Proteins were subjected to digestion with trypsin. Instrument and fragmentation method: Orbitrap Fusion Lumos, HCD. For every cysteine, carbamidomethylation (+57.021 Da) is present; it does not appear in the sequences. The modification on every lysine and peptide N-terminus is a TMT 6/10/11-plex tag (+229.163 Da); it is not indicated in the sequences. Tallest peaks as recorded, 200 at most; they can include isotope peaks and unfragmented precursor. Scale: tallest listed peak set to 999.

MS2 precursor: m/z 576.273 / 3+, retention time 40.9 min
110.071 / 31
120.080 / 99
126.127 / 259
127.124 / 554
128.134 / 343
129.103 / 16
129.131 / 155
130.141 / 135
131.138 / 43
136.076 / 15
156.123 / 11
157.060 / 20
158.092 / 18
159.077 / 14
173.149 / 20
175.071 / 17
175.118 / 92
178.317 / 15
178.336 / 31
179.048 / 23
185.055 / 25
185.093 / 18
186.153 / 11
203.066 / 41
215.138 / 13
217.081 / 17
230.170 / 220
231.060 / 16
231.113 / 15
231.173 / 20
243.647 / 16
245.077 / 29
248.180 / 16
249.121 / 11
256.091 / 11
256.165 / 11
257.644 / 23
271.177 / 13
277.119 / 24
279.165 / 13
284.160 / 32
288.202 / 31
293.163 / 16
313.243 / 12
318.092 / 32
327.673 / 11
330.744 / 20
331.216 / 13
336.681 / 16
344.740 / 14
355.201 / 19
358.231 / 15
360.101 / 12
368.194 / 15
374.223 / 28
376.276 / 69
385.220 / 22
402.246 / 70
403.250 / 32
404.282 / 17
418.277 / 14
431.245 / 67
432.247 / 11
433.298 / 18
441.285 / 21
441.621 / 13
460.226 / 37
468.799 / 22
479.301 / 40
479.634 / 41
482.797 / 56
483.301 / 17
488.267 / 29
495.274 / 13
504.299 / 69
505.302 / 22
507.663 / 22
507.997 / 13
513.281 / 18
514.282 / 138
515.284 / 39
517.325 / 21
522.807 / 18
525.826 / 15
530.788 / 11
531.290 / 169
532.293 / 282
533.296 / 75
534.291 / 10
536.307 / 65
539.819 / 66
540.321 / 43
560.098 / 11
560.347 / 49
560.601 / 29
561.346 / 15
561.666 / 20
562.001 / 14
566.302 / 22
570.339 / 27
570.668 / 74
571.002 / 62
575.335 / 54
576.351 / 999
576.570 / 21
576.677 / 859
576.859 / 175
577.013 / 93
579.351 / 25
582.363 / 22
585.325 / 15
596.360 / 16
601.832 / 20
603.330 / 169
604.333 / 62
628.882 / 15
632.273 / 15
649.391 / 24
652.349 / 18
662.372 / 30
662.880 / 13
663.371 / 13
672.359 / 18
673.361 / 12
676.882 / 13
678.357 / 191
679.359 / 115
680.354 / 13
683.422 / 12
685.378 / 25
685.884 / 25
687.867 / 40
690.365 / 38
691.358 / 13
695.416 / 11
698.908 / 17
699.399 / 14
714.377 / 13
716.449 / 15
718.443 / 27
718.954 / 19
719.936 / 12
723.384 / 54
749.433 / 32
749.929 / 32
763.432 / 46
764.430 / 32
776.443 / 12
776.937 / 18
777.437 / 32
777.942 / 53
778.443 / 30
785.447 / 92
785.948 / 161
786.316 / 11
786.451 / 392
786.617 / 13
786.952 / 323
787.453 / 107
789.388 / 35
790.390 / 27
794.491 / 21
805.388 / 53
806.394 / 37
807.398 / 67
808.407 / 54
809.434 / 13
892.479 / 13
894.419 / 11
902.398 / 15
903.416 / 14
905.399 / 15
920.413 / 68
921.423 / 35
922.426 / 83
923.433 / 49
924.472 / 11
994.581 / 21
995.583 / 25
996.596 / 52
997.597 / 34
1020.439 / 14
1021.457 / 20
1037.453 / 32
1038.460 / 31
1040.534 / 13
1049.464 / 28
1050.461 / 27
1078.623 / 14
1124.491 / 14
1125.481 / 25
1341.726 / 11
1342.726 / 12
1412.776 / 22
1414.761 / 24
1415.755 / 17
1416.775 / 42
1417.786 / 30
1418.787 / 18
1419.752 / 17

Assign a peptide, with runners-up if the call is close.
GSGTASDDEFENLR
Posterior probability: 99%

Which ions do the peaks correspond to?
127.124 reporter ion, 128.134 reporter ion, 532.293 b4, 126.127 reporter ion, 230.170 tag ion, 678.357 y5, 531.290 y4, 603.330 b5, 129.131 reporter ion, 514.282 b4-H2O, 130.141 reporter ion, 679.359 y5 M+1, 120.080 immonium F, 175.118 y1, 922.426 y7, 533.296 b4 M+1, 402.246 y3, 504.299 a4, 920.413 b8, 807.398 y6, 431.245 b3, 604.333 b5 M+1, 575.335 a5, 808.407 y6 M+1, 805.388 b7, 923.433 y7 M+1, 131.138 reporter ion, 515.284 b4-H2O M+1, 690.365 b6, 806.394 b7 M+1, 921.423 b8 M+1, 789.388 y6-H2O, 1037.453 y8, 318.092 internal SDD, 403.250 y3 M+1, 288.202 y2, 1038.460 y8 M+1, 662.372 a6, 1049.464 b9, 374.223 b2, 1050.461 b9 M+1, 790.390 y6-H2O M+1, 505.302 a4 M+1, 385.220 y3-NH3, 1021.457 a9, 231.173 tag ion M+1, 513.281 y4-H2O, 158.092 y1-NH3, 902.398 b8-H2O, 905.399 y7-NH3, 585.325 b5-H2O, 1124.491 y9, 663.371 a6 M+1, 271.177 y2-NH3, 360.101 internal DDE, 432.247 b3 M+1

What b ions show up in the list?
b2, b3, b4, b5, b6, b7, b8 and b9.

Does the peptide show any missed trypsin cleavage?
It has none.

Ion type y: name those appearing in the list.
y1, y2, y3, y4, y5, y6, y7, y8 and y9.